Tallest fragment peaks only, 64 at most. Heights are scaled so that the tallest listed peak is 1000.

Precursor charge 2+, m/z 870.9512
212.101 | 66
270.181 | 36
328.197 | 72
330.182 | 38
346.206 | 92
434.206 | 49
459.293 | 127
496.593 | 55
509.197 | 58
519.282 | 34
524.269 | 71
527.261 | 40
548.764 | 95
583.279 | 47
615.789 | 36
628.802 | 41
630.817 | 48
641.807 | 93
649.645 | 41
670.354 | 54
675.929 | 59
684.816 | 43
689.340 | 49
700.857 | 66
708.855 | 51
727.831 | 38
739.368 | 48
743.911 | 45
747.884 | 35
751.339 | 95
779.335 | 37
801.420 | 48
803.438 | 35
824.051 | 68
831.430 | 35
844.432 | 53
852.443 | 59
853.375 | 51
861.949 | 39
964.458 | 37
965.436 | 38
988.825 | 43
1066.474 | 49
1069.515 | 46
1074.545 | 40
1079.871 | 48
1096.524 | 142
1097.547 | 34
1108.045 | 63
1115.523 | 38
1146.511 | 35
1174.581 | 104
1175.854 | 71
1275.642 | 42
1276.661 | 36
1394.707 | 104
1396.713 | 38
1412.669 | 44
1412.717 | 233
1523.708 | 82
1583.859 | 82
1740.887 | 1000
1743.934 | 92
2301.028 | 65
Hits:
- GTAVHTTAEDLWIQAK (probable, 90%)
Mods: none | Calculated monoisotopic mass: 1739.8842 Da | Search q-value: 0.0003 | Protein: Phospholipase B1, membrane-associated (Plb1, Q3TTY0) | Neutral mass: 1739.888 Da | Order not shown by the fragments: G1-V4, T6-A8, E9-L11, Q14-K16
Matched peaks:
212.101 | 66 = b3-H2O
270.181 | 36 = unknown
328.197 | 72 = y3-H2O
330.182 | 38 = unknown
346.206 | 92 = y3
434.206 | 49 = unknown
459.293 | 127 = y4
496.593 | 55 = unknown
509.197 | 58 = unknown
519.282 | 34 = unknown
524.269 | 71 = unknown
527.261 | 40 = unknown
548.764 | 95 = b11++
583.279 | 47 = unknown
615.789 | 36 = unknown
628.802 | 41 = unknown
630.817 | 48 = unknown
641.807 | 93 = b12++
649.645 | 41 = unknown
670.354 | 54 = unknown
675.929 | 59 = unknown
684.816 | 43 = unknown
689.340 | 49 = b13-H2O++
700.857 | 66 = unknown
708.855 | 51 = unknown
727.831 | 38 = unknown
739.368 | 48 = b8
743.911 | 45 = unknown
747.884 | 35 = y13-NH3++
751.339 | 95 = unknown
779.335 | 37 = unknown
801.420 | 48 = unknown
803.438 | 35 = unknown
824.051 | 68 = unknown
831.430 | 35 = unknown
844.432 | 53 = unknown
852.443 | 59 = unknown
853.375 | 51 = unknown
861.949 | 39 = p-H2O++
964.458 | 37 = unknown
965.436 | 38 = b10-H2O
988.825 | 43 = unknown
1066.474 | 49 = unknown
1069.515 | 46 = unknown
1074.545 | 40 = unknown
1079.871 | 48 = unknown
1096.524 | 142 = b11
1097.547 | 34 = unknown
1108.045 | 63 = unknown
1115.523 | 38 = unknown
1146.511 | 35 = unknown
1174.581 | 104 = unknown
1175.854 | 71 = unknown
1275.642 | 42 = y11
1276.661 | 36 = unknown
1394.707 | 104 = y12-H2O
1396.713 | 38 = unknown
1412.669 | 44 = unknown
1412.717 | 233 = y12
1523.708 | 82 = unknown
1583.859 | 82 = unknown
1740.887 | 1000 = p
1743.934 | 92 = unknown
2301.028 | 65 = unknown

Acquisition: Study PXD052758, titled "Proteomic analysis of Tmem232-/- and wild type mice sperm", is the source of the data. The analysed material came from Mus musculus. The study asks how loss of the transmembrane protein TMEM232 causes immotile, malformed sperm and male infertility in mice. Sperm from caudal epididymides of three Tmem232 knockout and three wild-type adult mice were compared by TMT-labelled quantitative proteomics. Conditions of this sample: material: sperm from caudal epididymis; time: 8 weeks old; multiplexed genotypes: Tmem232 knockout and wild type. For digestion, trypsin was used. The mass spectrometer used for acquisition was timsTOF Pro. Fragment m/z values are singly charged equivalents where a charge could be assigned, and as recorded otherwise.